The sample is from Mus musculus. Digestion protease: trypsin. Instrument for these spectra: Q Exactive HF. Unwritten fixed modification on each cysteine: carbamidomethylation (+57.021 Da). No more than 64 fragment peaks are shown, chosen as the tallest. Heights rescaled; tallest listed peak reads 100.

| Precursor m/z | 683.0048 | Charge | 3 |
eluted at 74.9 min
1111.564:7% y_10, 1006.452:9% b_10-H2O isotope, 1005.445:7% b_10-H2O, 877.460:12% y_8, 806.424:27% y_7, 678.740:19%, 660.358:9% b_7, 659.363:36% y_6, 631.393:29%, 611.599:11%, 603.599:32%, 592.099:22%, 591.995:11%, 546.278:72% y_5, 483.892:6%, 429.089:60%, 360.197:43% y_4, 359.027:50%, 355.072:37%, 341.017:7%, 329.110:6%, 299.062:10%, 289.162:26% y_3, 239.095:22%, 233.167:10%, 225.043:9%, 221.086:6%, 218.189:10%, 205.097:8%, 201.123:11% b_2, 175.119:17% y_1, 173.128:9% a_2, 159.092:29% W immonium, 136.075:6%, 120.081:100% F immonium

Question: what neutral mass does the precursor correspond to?
The value is 2045.993 Da, the product of (m/z − 1.00728) and 3.

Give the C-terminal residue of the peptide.
Arginine, symbol R.

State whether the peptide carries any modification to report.
Yes, it has oxidation on M8.

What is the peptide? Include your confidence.
LSASSLTM(+15.99)ESFAFLWAGGR
Estimated probability: 0.99

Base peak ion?
The peak at m/z 120.081 is F immonium: the immonium ion of phenylalanine.